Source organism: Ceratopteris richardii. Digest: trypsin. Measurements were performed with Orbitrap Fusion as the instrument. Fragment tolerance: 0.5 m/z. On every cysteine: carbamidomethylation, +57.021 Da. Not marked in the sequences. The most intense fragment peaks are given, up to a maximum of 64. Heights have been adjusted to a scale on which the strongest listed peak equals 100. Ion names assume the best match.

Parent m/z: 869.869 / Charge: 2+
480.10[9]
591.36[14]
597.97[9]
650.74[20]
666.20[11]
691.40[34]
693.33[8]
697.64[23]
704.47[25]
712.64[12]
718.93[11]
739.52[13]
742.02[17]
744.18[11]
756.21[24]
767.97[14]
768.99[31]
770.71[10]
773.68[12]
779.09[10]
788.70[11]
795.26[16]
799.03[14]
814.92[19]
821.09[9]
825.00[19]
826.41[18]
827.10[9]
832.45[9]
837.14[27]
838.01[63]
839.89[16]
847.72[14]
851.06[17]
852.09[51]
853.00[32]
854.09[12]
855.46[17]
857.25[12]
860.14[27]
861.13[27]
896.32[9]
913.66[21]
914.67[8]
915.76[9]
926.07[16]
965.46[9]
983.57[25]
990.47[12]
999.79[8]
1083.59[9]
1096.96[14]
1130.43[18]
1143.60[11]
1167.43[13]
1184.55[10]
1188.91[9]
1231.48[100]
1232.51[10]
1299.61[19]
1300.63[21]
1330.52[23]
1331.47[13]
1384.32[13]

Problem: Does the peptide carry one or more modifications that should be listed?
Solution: Yes, this peptide has oxidation on M7 and oxidation on M13.

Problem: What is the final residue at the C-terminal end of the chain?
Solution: Lysine, i.e. K.

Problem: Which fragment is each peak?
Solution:
666.20,y5
795.26,y6
896.32,y7
1130.43,y9
1231.48,y10
1330.52,y11
739.52,y12^2
767.97,y13^2
591.36,b6-H2O
1184.55,b11-H2O
861.13,precursor-H2O^2
1232.51,y10 13C

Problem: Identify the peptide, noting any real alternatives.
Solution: GFGFVTM(ox)STEEEM(ox)NK
Confidence in the match: almost certain, 99%